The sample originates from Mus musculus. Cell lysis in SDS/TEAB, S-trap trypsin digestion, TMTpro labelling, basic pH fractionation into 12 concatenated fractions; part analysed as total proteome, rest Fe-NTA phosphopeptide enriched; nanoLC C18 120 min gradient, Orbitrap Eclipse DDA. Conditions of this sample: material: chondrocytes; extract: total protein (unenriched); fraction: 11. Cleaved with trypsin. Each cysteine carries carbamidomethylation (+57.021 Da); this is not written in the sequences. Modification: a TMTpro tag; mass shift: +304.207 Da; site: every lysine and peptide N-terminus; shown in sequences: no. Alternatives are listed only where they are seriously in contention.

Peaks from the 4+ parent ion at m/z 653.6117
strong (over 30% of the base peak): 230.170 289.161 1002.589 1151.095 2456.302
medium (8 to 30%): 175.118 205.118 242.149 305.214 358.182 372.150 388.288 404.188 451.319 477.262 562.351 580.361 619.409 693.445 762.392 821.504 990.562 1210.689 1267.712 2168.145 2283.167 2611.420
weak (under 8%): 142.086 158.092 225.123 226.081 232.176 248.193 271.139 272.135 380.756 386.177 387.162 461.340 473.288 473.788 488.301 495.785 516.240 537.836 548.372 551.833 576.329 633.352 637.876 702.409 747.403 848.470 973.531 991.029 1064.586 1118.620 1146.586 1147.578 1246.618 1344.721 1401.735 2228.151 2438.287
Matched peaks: no ion series assigned
Putative peptide: no reliable match
Precursor neutral mass: 2610.418 Da